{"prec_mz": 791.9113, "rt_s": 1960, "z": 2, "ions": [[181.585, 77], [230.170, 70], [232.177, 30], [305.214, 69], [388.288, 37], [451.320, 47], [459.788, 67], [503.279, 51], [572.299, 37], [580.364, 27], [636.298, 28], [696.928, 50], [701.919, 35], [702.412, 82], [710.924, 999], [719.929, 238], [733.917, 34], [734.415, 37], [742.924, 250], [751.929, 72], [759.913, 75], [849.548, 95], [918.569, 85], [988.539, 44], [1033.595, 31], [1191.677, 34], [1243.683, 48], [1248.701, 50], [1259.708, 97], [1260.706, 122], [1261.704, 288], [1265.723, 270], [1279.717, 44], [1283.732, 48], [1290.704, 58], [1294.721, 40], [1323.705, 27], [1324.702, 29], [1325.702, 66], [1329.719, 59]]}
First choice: [TMTpro]-M[Oxidation]DS[Phospho]IREK[TMTpro] (near certain, 99%)
Calculated monoisotopic mass: 1581.8083 Da
Precursor mass error: -0.2 ppm
Intensity explained: 21%
Cleavages seen: 3 of 6
Neutral mass: 1581.808 Da
Order taken from the database: M1-S3, I4-R5
Peak labels: 305.214 cleaved tag, 451.320 y1, 459.788 y5-H3PO4++, 503.279 b2-CH4SO, 580.364 y2, 636.298 b3-H3PO4, 742.924 parent-H3PO4++, 759.913 parent-CH4SO++, 849.548 y4, 918.569 y5-H3PO4, 1033.595 y6-H3PO4

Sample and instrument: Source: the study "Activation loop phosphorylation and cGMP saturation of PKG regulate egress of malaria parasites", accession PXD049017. The origin of the sample is Plasmodium falciparum 3D7. Sample details: strain: 3D7; material: schizonts; treatment: compound 2 for 2 h then washout for 15 min; extract: phosphopeptides (SMOAC TiO2 and Fe-NTA), high pH reversed-phase fraction; tmt mix: PKG-GFP control, pkg T695A and pkg T695E lines (rapamycin treated), 3 biological x 2 technical replicates; fraction: 4. The protein sample was treated with trypsin for digestion. Instrument: Orbitrap Eclipse (fragmentation by HCD).